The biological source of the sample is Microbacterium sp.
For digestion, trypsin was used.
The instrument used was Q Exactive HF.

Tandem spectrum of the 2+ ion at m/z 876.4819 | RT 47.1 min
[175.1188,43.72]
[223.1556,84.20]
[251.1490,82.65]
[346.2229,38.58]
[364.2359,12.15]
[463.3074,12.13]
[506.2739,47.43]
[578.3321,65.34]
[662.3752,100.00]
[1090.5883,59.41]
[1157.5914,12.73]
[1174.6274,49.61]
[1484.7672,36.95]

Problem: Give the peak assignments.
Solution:
* 662.3752 = y5
* 223.1556 = a2
* 251.1490 = b2
* 578.3321 = b5
* 1090.5883 = b10
* 1174.6274 = y10
* 506.2739 = y4
* 175.1188 = y1
* 346.2229 = b3-18
* 1484.7672 = y13-17
* 1157.5914 = y10-17
* 364.2359 = b3
* 463.3074 = b4

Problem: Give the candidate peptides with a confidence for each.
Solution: HILVDGQLVDRPSFR (secure, 99%)

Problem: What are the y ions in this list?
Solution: y1, y4, y5 and y10.

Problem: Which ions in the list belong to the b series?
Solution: b2, b3, b4, b5 and b10.

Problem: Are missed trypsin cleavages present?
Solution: Zero missed sites.